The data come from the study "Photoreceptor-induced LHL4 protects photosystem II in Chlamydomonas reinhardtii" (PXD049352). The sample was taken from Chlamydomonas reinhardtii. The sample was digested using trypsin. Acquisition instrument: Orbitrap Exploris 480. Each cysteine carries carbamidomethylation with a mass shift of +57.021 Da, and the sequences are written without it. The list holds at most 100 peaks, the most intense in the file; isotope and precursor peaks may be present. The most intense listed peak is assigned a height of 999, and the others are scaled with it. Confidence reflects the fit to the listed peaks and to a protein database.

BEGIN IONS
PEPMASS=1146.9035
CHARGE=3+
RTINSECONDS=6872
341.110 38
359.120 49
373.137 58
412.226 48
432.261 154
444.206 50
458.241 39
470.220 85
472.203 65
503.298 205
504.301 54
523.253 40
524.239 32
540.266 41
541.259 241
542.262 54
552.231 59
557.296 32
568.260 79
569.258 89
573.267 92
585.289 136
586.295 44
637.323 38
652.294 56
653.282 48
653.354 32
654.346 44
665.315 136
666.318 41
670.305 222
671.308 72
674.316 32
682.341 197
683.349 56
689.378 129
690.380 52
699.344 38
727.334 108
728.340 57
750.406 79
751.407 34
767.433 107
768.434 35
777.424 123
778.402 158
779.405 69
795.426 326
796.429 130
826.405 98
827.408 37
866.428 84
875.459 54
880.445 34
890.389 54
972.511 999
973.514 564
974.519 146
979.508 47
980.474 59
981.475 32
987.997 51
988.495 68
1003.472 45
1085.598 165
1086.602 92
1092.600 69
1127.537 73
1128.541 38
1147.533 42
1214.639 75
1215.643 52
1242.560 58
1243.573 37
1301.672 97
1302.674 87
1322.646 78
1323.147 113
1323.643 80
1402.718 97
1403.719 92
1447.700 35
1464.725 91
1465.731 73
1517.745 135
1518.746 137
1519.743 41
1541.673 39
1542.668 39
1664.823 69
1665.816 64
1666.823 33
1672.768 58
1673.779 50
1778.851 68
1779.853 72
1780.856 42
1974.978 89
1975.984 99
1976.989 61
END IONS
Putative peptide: LLEDNPIPSINEEPVNFDTSEIPWWAWVK, 0.99
PTMs: none; Formula: C161H232N36O48; Calculated monoisotopic mass: 3437.6820 Da; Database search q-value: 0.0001; Observed mass: 3437.689 Da; Residues whose order the peaks leave open: L1-N5, P8-S9, N11-E13, P14-V15, W27-K29
Fragment matches: y7 972.51 | y7+i 973.51 | b7 795.43 | PWWA internal 541.26 | PSINEE internal 670.31 | y4 503.30 | b6 682.34 | y8 1085.60 | b7-NH3 778.40 | y3 432.26 | y7+2i 974.52 | y12+i 1518.75 | b5 585.29 | b6-NH3 665.32 | y12 1517.75 | b7+i 796.43 | y5 689.38 | y22²⁺+i 1323.15 | PWWAW internal 727.33 | a7 767.43 | y16+i 1975.98 | PWWAWV internal 826.41 | y11 1402.72 | y10 1301.67 | y8+i 1086.60 | PVNFD internal 573.27 | y11+i 1403.72 | b13 1464.73 | y16 1974.98 | y10+i 1302.67 | PWW internal 470.22 | y22²⁺+2i 1323.64 | b5-NH3 568.26 | y22²⁺ 1322.65 | y9 1214.64 | b13+i 1465.73 | y14+i 1779.85 | PSINEE internal+i 671.31 | b7-NH3+i 779.41 | b10 1092.60 | y13 1664.82 | y14 1778.85 | y16²⁺+i 988.50 | LEDN internal 472.20 | y13+i 1665.82 | y16+2i 1976.99 | NEE internal 373.14 | PWWAW internal+i 728.34 | b6+i 683.35 | y4+i 504.30 | y6 875.46 | PWWA internal+i 542.26 | y5+i 690.38 | y9+i 1215.64 | y16²⁺ 988.00 | WWA internal 444.21 | EDN internal 359.12 | b9 979.51 | a6 654.35 | b5+i 586.30 | y14+2i 1780.86 | y12+2i 1519.74 | b6-NH3+i 666.32 | PVNF internal 458.24 | EDN-H2O internal 341.11 | PWWAWV internal+i 827.41 | a7+i 768.43 | b13-NH3 1447.70 | y13+2i 1666.82 | a5 557.30 | PVNFDT internal 674.32